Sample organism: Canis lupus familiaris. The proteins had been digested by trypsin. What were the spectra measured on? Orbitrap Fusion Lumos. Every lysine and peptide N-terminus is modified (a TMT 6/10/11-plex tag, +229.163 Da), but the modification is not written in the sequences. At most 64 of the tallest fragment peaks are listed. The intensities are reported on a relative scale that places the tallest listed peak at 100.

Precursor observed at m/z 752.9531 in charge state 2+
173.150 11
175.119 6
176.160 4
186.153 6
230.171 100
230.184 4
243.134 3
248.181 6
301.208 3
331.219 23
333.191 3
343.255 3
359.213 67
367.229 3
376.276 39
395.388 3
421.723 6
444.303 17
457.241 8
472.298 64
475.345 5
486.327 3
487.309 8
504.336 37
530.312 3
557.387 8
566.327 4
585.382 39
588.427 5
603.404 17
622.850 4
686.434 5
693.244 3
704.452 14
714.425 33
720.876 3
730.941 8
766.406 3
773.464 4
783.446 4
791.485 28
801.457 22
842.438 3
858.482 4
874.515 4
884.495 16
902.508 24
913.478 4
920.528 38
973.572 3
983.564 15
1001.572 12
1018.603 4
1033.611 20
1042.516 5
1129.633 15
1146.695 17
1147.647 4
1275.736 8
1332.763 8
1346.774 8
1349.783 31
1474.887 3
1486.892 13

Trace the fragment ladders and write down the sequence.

The neutral mass calculated from the precursor m/z 752.9531 and charge 2+ is 1503.892 Da.

Starting from water plus a proton (19.018), the y series reads from the C-terminus:
y1 376.276: +357.258 = K(+229.16)
y2 504.336: +128.060 = Q
y3 603.404: +99.068 = V
y4 704.452: +101.048 = T
y5 791.485: +87.033 = S
y6 920.528: +129.043 = E
y7 1033.611: +113.083 = L/I
y8 1146.695: +113.084 = L/I
Mass difference, last y ion to MH+: 358.20 = E with the terminal +229.16

The b series goes from the N-terminus, and its starting value is a proton (1.007):
b1 359.213: +358.206 = E with the terminal +229.16
b2 472.298: +113.085 = L/I
b3 585.382: +113.084 = L/I
b4 714.425: +129.043 = E
b5 801.457: +87.032 = S
b6 902.508: +101.051 = T
b7 1001.572: +99.064 = V
b8 1129.633: +128.061 = Q
From the final b ion to the full peptide (MH+, water subtracted): 357.26 = K(+229.16)

Result: ELIESTVQK, 1503.891 Da (calculated). The ladders do not distinguish L from I.

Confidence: 99%
Peaks accounted for: 230.17 tag ion; 243.13 internal IE; 331.22 a1; 359.21 b1; 376.28 y1; 444.30 a2; 472.30 b2; 486.33 y2-H2O; 487.31 y2-NH3; 504.34 y2; 557.39 a3; 585.38 b3; 603.40 y3; 686.43 a4; 704.45 y4; 714.43 b4; 773.46 a5; 783.45 b5-H2O; 791.49 y5; 801.46 b5; 874.52 a6; 884.50 b6-H2O; 902.51 b6; 920.53 y6; 983.56 b7-H2O; 1001.57 b7; 1033.61 y7; 1129.63 b8; 1146.70 y8